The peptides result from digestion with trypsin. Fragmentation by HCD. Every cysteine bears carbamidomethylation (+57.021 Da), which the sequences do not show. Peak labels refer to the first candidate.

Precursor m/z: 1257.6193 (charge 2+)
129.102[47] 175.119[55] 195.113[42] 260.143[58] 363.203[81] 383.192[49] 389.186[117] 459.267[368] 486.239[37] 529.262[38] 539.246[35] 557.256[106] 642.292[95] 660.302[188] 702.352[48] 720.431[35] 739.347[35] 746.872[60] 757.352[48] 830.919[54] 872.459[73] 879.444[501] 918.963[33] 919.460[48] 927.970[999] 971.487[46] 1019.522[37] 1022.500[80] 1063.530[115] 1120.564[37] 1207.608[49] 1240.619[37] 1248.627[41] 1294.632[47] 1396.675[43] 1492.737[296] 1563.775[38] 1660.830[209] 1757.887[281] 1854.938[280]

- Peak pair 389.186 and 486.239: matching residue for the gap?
  The two peaks differ by 97.053; this matches proline (P), residue mass 97.053.

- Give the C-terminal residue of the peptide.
  R, arginine.

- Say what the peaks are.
  y18²⁺ (927.97) | y17²⁺ (879.44) | y4 (459.27) | y14 (1492.74) | y17 (1757.89) | y18 (1854.94) | y16 (1660.83) | b6 (660.30) | b3 (389.19) | y21²⁺ (1063.53) | b6-H2O (642.29) | internal PPPA (363.20) | b10 (1022.50) | y8 (872.46) | y14²⁺ (746.87) | b2 (260.14) | y1 (175.12) | y16²⁺ (830.92) | y11 (1207.61) | y6 (702.35) | b7 (757.35) | y18-NH3²⁺ (919.46) | y12 (1294.63) | y19²⁺ (971.49) | internal PP (195.11) | y15 (1563.78) | b4 (486.24) | y9 (1019.52) | y10 (1120.56) | b7-H2O (739.35) | y18-H2O²⁺ (918.96)

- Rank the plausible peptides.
  MKEPSSPPPAPTSSTFGLQDGNLR
Conf.: very high, 99%

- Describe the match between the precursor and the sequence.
  The error is +0.8 ppm, given a calculated m/z of 1257.6183.

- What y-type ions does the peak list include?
  y1, y4, y6, y8, y9, y10, y11, y12, y14, y15, y16, y17, y18, y19 and y21.

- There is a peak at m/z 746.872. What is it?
  The ion observed at m/z 746.872 is y14²⁺. It represents the last 14 residues (PTSSTFGLQDGNLR), charge 2+.